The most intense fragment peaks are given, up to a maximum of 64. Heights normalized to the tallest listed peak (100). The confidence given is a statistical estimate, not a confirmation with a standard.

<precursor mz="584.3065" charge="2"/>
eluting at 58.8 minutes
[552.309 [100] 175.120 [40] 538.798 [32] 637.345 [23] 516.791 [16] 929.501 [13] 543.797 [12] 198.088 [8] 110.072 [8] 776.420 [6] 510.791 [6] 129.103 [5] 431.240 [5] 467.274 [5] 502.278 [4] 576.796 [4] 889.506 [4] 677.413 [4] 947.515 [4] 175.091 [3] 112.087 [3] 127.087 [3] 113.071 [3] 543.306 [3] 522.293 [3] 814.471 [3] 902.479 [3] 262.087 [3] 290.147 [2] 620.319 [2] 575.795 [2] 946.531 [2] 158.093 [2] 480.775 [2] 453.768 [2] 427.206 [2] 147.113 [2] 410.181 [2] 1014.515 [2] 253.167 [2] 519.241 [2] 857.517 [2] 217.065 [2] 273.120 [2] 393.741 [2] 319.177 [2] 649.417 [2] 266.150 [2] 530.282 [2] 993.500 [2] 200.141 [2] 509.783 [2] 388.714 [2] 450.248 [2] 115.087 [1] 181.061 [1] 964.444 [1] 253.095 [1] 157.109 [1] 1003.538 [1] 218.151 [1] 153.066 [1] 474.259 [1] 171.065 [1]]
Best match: M(+15.99)NIRPLHDR (almost certain, 99%)
Molecular formula: C48H82N18O14S
Monoisotopic mass: 1166.5979 Da
Share of listed intensity explained: 65%
Assignments:
[552.309 [100][precursor-CH4SO++] 175.120 [40][y1+] 538.798 [32][none] 637.345 [23][y5+] 516.791 [16][none] 929.501 [13][b8-CH4SO+] 543.797 [12][none] 198.088 [8][b2-CH4SO+] 110.072 [8][H immonium] 776.420 [6][y6-NH3+] 510.791 [6][y8++] 129.103 [5][none] 431.240 [5][none] 467.274 [5][b4-CH4SO+] 502.278 [4][y8-NH3++] 576.796 [4][none] 889.506 [4][y7-NH3+] 677.413 [4][b6-CH4SO+] 947.515 [4][none] 175.091 [3][none] 112.087 [3][R-NH3 immonium] 127.087 [3][none] 113.071 [3][none] 543.306 [3][none] 522.293 [3][none] 814.471 [3][b7-CH4SO+] 902.479 [3][none] 262.087 [3][b2+] 290.147 [2][y2+] 620.319 [2][y5-NH3+] 575.795 [2][precursor-NH3++] 946.531 [2][none] 158.093 [2][y1-NH3+] 480.775 [2][none] 453.768 [2][y7++] 427.206 [2][y3+] 147.113 [2][none] 410.181 [2][y3-NH3+] 1014.515 [2][none] 253.167 [2][none] 519.241 [2][none] 857.517 [2][none] 217.065 [2][none] 273.120 [2][y2-NH3+] 393.741 [2][none] 319.177 [2][y5++] 649.417 [2][none] 266.150 [2][none] 530.282 [2][none] 993.500 [2][b8+] 200.141 [2][none] 509.783 [2][none] 388.714 [2][y6-NH3++] 450.248 [2][none] 115.087 [1][none] 181.061 [1][none] 964.444 [1][none] 253.095 [1][none] 157.109 [1][y1-H2O+] 1003.538 [1][none] 218.151 [1][none] 153.066 [1][none] 474.259 [1][none] 171.065 [1][none]]

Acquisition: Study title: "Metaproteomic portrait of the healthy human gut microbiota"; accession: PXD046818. Sample conditions: organism: human gut metagenome; material: feces; clinical group: healthy. The proteins had been digested by trypsin. How were the spectra acquired? On orbitrap, using HCD.